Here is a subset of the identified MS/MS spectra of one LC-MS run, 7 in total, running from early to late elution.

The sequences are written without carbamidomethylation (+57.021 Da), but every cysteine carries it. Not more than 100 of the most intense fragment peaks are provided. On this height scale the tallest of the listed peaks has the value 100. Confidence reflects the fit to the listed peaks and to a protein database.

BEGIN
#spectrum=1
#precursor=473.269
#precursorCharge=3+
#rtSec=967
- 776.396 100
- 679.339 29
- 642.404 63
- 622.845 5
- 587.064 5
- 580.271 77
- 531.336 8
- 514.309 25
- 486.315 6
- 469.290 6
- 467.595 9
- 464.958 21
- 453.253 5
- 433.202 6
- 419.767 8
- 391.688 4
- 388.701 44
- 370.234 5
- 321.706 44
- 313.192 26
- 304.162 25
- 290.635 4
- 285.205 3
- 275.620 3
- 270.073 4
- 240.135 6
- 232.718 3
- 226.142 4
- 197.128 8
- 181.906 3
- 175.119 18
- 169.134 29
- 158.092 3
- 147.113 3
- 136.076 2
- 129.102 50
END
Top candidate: RKTQKPVFEER
Match probability: 0.99
Intensity explained: 81%
Cleavages seen: 8 of 10
Protein's organism: Homo sapiens
Residues the ladder does not order: R1-K2, T3-Q4
Ions assigned: 158.092 (y1-NH3); 169.134 (PV-CO internal); 175.119 (y1); 197.128 (PV internal); 285.205 (b2); 290.635 (y4++); 304.162 (y2); 313.192 (b5-NH3++); 321.706 (b5++); 370.234 (b6++); 388.701 (y6++); 419.767 (b7++); 433.202 (y3); 467.595 (prec-NH3+++); 486.315 (a4); 514.309 (b4); 580.271 (y4); 622.845 (y10-NH3++); 642.404 (b5); 679.339 (y5); 776.396 (y6)

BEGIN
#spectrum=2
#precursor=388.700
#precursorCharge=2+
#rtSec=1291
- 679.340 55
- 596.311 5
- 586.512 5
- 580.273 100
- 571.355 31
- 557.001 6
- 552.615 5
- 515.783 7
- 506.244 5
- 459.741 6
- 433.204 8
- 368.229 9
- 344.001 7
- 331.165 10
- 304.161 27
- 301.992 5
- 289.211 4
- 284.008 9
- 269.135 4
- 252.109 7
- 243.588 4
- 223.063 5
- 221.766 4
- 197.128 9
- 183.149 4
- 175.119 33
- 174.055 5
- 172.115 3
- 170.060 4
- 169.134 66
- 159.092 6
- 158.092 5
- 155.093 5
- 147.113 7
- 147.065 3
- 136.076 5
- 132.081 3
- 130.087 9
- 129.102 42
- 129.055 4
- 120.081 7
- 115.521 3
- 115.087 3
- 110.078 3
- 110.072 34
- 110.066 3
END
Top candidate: PVFEER
Match probability: 0.99
Intensity explained: 54%
Cleavages seen: 5 of 5
Protein's organism: Homo sapiens
Residues the ladder does not order: none
Ions assigned: 120.081 (immonium F); 158.092 (y1-NH3); 169.134 (a2); 175.119 (y1); 197.128 (b2); 304.161 (y2); 331.165 (y5-H2O++); 433.204 (y3); 580.273 (y4); 679.340 (y5)

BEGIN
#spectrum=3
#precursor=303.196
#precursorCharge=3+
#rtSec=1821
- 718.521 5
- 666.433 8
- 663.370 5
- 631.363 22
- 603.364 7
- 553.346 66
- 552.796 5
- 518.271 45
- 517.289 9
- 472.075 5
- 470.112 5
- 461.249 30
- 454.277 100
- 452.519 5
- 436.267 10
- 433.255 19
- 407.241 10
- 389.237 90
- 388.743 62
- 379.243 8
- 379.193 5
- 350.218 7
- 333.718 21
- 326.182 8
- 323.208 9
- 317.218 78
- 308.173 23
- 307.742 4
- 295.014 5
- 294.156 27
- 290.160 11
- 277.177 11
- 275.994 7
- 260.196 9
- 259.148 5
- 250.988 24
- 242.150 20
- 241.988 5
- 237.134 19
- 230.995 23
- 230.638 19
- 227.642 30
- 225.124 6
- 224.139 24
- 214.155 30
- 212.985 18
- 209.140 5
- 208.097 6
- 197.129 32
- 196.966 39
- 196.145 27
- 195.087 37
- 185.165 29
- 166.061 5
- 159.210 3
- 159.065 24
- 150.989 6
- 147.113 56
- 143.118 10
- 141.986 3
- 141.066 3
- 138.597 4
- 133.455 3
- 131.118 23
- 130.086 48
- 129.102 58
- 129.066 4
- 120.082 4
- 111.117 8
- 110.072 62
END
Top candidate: IQLVHGLK
Match probability: 0.99
Intensity explained: 58%
Cleavages seen: 6 of 7
Protein's organism: Homo sapiens
Residues the ladder does not order: I1-Q2
Ions assigned: 110.072 (immonium H); 129.102 (y1-H2O); 130.086 (y1-NH3); 147.113 (y1); 195.087 (HG internal); 209.140 (VH-CO internal); 214.155 (a2); 224.139 (b2-H2O); 225.124 (b2-NH3); 227.642 (y4++); 237.134 (VH internal); 242.150 (b2); 260.196 (y2); 277.177 (y5++); 294.156 (VHG internal); 308.173 (HGL internal); 317.218 (y3); 333.718 (y6++); 350.218 (LVH internal); 389.237 (y7-NH3++); 407.241 (LVHG internal); 436.267 (y4-H2O); 454.277 (y4); 553.346 (y5); 666.433 (y6)

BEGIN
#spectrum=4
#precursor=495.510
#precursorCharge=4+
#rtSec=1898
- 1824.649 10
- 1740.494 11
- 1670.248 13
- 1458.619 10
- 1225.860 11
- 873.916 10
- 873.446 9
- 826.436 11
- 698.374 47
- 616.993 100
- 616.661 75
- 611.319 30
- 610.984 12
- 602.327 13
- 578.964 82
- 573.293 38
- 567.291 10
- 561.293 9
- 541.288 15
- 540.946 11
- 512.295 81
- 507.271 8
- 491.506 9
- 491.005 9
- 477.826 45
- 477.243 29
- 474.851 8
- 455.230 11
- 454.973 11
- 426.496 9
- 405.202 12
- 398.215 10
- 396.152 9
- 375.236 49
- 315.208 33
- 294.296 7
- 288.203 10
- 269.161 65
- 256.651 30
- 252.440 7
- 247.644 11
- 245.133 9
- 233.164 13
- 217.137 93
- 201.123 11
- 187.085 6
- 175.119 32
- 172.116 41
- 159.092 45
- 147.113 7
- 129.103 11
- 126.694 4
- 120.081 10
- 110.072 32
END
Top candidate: MLNTHRTAVEQWHSLR
Match probability: 0.90
Intensity explained: 57%
Cleavages seen: 10 of 15
Protein's organism: Homo sapiens
Residues the ladder does not order: H5-E10
Ions assigned: 110.072 (immonium H); 159.092 (immonium W); 175.119 (y1); 201.123 (SL internal); 217.137 (a2); 245.133 (b2); 247.644 (y4-H2O++); 256.651 (y4++); 288.203 (y2); 375.236 (y3); 491.005 (prec-H2O++++); 507.271 (y12+++); 512.295 (y4); 540.946 (y13+++); 578.964 (y14+++); 616.661 (y15+++); 616.993 (y15+++ iso1); 698.374 (y5); 826.436 (y6)

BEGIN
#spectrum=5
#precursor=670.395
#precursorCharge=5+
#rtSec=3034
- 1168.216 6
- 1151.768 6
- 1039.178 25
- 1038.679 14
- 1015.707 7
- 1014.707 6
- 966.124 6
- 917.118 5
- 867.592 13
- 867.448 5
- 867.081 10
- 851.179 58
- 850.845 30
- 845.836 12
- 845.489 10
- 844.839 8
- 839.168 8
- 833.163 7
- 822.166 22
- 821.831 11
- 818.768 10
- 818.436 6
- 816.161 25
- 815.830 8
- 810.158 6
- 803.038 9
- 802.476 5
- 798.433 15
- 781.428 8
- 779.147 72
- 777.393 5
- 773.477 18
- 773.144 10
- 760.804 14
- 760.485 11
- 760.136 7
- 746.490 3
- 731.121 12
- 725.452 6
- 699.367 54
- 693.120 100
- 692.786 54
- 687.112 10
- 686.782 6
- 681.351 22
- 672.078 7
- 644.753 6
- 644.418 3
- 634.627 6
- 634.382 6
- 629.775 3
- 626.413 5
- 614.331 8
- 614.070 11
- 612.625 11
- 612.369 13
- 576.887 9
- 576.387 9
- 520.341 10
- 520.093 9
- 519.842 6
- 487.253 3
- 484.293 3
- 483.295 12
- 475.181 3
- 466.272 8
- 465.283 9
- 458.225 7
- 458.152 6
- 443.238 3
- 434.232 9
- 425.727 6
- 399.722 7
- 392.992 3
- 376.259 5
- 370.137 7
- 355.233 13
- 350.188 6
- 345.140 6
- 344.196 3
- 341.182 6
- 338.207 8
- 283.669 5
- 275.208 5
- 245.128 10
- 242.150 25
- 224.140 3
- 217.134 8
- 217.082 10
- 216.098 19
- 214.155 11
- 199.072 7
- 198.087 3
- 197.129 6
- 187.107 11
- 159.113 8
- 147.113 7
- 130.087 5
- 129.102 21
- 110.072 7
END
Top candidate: QLLQTDVSQGSDPFVKIQLVHGLKLVKTKK
Match probability: 0.99
Intensity explained: 61%
Cleavages seen: 18 of 29
Protein's organism: Homo sapiens
Residues the ladder does not order: Q1-L2, T5-D6, P13-V15, Q18-V20, G22-K27
Ions assigned: 110.072 (immonium H); 129.102 (y1-H2O); 130.087 (y1-NH3); 147.113 (y1); 214.155 (a2); 224.140 (b2-H2O); 242.150 (b2); 275.208 (y2); 338.207 (b3-NH3); 344.196 (PFV internal); 345.140 (QTD internal); 355.233 (b3); 376.259 (y3); 458.225 (LQTD internal); 465.283 (b4-H2O); 466.272 (b4-NH3); 483.295 (b4); 576.387 (y10++); 576.887 (y10++ iso1); 681.351 (b6-H2O); 692.786 (y18+++); 693.120 (y18+++ iso1); 699.367 (b6); 731.121 (y19+++); 746.490 (y13++); 760.136 (y20+++); 779.147 (y21+++); 798.433 (b7); 803.038 (y14++); 821.831 (y22+++); 822.166 (y22+++ iso1); 850.845 (y23+++); 851.179 (y23+++ iso1); 867.081 (y15++); 867.448 (b8-H2O); 1014.707 (y9); 1015.707 (y9 iso1); 1038.679 (y18++); 1039.178 (y18++ iso1); 1151.768 (y10); 1168.216 (y21++)

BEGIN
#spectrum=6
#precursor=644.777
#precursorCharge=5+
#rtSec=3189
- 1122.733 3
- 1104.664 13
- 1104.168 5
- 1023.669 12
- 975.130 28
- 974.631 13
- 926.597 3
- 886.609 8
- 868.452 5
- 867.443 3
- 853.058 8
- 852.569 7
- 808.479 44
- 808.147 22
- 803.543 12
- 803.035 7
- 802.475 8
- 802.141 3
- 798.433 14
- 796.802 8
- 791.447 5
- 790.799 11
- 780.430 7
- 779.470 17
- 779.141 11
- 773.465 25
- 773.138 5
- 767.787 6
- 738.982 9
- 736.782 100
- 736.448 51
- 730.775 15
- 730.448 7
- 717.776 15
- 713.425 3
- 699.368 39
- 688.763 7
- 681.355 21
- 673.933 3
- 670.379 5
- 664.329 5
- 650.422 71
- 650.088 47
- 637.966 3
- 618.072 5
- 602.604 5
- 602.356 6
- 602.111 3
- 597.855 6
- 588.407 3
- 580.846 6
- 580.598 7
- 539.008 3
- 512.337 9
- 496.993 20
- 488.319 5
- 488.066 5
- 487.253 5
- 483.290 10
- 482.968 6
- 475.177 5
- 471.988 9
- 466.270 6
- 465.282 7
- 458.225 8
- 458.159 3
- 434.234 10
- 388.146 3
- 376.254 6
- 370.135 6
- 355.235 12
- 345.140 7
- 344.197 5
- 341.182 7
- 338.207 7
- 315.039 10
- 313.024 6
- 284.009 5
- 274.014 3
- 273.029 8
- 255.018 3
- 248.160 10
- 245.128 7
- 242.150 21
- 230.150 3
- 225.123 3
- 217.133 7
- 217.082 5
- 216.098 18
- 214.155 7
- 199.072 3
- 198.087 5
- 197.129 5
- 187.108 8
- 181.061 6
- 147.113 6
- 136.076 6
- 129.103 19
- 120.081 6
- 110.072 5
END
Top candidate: QLLQTDVSQGSDPFVKIQLVHGLKLVKTK
Match probability: 0.99
Intensity explained: 65%
Cleavages seen: 18 of 28
Protein's organism: Homo sapiens
Residues the ladder does not order: Q1-L2, T5-D6, G10-D12, P13-F14, I17-L19, G22-K24, L25-V26
Ions assigned: 110.072 (immonium H); 120.081 (immonium F); 129.103 (y1-H2O); 147.113 (y1); 214.155 (a2); 225.123 (b2-NH3); 230.150 (y2-H2O); 242.150 (b2); 248.160 (y2); 338.207 (b3-NH3); 344.197 (PFV internal); 345.140 (QTD internal); 355.235 (b3); 376.254 (y3); 388.146 (QGSD internal); 458.225 (LQTD internal); 465.282 (b4-H2O); 466.270 (b4-NH3); 483.290 (b4); 512.337 (y9++); 588.407 (y5); 650.088 (y17+++); 650.422 (y17+++ iso1); 673.933 (y12-NH3++); 681.355 (b6-H2O); 699.368 (b6); 736.448 (y20+++); 736.782 (y20+++ iso1); 738.982 (y13++); 779.141 (y21+++); 779.470 (y21+++ iso1); 780.430 (b7-H2O); 798.433 (b7); 803.035 (y14++); 803.543 (y14++ iso1); 808.147 (y22+++); 808.479 (y22+++ iso1); 852.569 (y15++); 868.452 (b8-NH3); 886.609 (y8); 974.631 (y17++); 975.130 (y17++ iso1); 1023.669 (y9); 1104.168 (y20++); 1122.733 (y10)

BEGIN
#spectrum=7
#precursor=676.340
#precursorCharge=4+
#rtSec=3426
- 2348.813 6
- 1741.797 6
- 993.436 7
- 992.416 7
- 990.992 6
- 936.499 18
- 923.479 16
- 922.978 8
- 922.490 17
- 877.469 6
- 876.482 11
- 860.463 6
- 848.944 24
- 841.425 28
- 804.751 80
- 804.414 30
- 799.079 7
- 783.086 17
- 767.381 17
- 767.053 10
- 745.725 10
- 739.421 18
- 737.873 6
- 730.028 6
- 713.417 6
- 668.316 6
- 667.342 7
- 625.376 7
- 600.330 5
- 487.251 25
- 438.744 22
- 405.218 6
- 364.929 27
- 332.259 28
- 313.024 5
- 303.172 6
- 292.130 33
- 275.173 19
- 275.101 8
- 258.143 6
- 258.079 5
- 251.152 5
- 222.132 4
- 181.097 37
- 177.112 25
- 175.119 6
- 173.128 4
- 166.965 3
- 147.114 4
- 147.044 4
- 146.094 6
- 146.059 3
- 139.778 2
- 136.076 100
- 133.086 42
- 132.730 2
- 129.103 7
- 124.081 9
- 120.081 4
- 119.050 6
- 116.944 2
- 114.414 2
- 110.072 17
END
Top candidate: YQLGM[Oxidation]LHFSTQYDLLHNHLTVR
Match probability: 0.90
Intensity explained: 42%
Cleavages seen: 7 of 21
Protein's organism: Homo sapiens
Residues the ladder does not order: Y1-Q2, G4-F8, S9-L15, H18-V21
Ions assigned: 110.072 (immonium H); 120.081 (immonium F); 136.076 (immonium Y); 175.119 (y1); 275.101 (b2-NH3); 292.130 (b2); 405.218 (b3); 438.744 (y7++); 625.376 (y5); 739.421 (y6); 804.414 (y20+++); 804.751 (y20+++ iso1); 848.944 (y14++); 876.482 (y7)

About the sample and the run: Origin (species): Homo sapiens. Protein cleavage by trypsin. Ions fragmented via HCD.